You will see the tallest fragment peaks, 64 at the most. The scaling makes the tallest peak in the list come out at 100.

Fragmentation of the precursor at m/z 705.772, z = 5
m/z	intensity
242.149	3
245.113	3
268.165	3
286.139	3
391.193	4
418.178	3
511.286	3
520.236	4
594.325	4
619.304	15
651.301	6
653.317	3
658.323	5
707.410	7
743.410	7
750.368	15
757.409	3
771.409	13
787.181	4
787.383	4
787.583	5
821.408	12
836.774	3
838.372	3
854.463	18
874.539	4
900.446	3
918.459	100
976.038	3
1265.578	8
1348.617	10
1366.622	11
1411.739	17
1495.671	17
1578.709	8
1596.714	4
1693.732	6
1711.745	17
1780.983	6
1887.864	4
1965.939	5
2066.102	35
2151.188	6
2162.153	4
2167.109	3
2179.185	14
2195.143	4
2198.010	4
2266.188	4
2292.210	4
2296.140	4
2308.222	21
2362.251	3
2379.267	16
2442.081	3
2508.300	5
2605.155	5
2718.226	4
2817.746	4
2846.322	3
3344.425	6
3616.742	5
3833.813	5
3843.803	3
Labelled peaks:
* 268.165 = internal VPA
* 286.139 = internal GLD
* 511.286 = internal PAVKD
* 594.325 = b16(3+)
* 651.301 = y5
* 658.323 = internal PAVKDM(ox)
* 750.368 = y6
* 757.409 = y7-CH4SO
* 821.408 = y7
* 836.774 = b23(3+)
* 854.463 = y8-CH4SO
* 874.539 = b8
* 900.446 = y8-H2O
* 918.459 = y8
* 976.038 = b18(2+)
* 1780.983 = b16
* 2066.102 = b19
* 2151.188 = a20
* 2162.153 = b20-NH3
* 2179.185 = b20
* 2308.222 = b21
* 2362.251 = b22-NH3
* 2379.267 = b22
* 2508.300 = b23
Best match: VISKLYAVHQEGNKNVGLDIEAEVPAVKDM(ox)LE
Posterior probability: 90%
Protein: T-complex protein 1 subunit theta (CCT8, P50990)
Species: Homo sapiens

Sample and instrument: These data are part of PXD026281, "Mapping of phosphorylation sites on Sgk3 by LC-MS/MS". This sample is of Homo sapiens origin. The study maps phosphorylation sites on recombinant human Sgk3 kinase purified from two expression hosts, insect Sf9 cells and human HEK 293T cells, to check stimulation loop, turn motif and hydrophobic motif phosphorylation. Each purified protein was digested with GluC and analysed by LC-MS/MS. Sample conditions: strain: HEK 293T cells (expression host); material: purified recombinant Sgk3 protein; extract: GluC digest. Digest: Glu-C. Acquisition was done on Q Exactive. Where isotope peaks gave a fragment's charge, it was converted to its singly charged m/z.